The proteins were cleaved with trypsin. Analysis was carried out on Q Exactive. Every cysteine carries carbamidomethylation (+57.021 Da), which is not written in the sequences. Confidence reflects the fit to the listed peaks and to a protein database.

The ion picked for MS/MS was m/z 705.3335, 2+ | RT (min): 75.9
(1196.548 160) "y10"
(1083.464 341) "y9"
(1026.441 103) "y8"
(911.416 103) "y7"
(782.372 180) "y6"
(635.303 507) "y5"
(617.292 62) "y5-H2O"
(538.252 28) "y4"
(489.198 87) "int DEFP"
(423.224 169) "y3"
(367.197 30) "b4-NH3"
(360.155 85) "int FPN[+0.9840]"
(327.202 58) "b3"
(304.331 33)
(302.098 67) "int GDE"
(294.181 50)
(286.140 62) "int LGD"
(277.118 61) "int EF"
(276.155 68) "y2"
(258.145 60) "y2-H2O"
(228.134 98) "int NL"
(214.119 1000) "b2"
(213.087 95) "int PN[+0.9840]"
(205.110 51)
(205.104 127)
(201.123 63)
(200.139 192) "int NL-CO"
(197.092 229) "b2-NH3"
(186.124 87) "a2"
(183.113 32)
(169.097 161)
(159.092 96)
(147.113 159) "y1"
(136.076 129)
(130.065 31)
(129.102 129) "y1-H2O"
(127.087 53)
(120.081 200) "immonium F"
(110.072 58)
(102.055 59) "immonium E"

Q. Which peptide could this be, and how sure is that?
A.
1. VNLGDEFPN[+0.9840]FEK - 0.99